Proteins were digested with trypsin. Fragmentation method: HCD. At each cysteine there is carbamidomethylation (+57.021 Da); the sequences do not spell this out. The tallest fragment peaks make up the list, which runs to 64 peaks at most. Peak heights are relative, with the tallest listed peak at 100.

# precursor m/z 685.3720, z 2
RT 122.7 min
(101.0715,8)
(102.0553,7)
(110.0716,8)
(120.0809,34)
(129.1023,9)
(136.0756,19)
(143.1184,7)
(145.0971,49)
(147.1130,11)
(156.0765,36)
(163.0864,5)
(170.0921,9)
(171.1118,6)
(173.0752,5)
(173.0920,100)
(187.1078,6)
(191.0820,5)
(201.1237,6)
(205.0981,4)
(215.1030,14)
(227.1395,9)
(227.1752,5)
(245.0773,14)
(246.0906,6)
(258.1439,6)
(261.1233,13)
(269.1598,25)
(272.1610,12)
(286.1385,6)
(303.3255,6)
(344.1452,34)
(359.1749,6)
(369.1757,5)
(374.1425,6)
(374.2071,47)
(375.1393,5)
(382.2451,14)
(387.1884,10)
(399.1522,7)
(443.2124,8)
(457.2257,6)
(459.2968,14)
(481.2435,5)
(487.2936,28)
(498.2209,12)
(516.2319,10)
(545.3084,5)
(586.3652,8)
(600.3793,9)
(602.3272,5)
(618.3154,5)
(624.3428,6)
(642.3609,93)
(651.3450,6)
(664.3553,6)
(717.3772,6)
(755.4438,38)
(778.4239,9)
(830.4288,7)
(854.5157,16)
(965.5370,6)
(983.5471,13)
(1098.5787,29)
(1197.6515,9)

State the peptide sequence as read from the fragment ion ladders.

Precursor (2+) at m/z 685.3720: neutral mass 1368.729 Da.

We read the y series from the C-terminus, starting from water plus a proton (19.018):
y1 156.0765: +137.0587 = H
y2 269.1598: +113.0833 = L/I
y3 382.2451: +113.0853 = L/I
y4 545.3084: +163.0633 = Y
y5 642.3609: +97.0525 = P
y6 755.4438: +113.0829 = L/I
y7 854.5157: +99.0719 = V
y8 983.5471: +129.0314 = E
y9 1098.5787: +115.0316 = D
y10 1197.6515: +99.0728 = V
From the end of the y ladder to the whole peptide (MH+): 172.09 = a gap, perhaps A + T

Here is the b series, read from the N-terminus and starting from a proton (1.007):
b2 173.0920: +172.0847 = a gap, perhaps A + T
b3 272.1610: +99.0690 = V
b4 387.1884: +115.0274 = D
b5 516.2319: +129.0435 = E

What the steps support is <172.0847>VDEVLPYLLH; they leave the rest open. Each L may be isoleucine.

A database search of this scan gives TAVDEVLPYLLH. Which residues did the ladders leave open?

Gap 172.0847 -> TA (172.085)
Peptide mass: 1368.729 Da (calculated).

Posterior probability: 99%
Peak labels:
  102.06 imm(E)
  110.07 imm(H)
  136.08 imm(Y)
  143.12 int AV-CO
  145.10 a2+
  156.08 y1+
  171.11 int AV
  173.09 b2+
  187.11 int VD-CO
  215.10 int VD
  227.18 int LL
  245.08 int DE
  261.12 int PY
  269.16 y2+
  272.16 b3+
  286.14 int AVD
  344.15 int VDE
  369.18 b4-H2O+
  374.21 int LPY
  382.25 y3+
  387.19 b4+
  443.21 int VDEV
  457.23 int DEVL
  487.29 int LPYL
  498.22 b5-H2O+
  516.23 b5+
  545.31 y4+
  642.36 y5+
  755.44 y6+
  854.52 y7+
  965.54 y8-H2O+
  983.55 y8+
  1098.58 y9+
  1197.65 y10+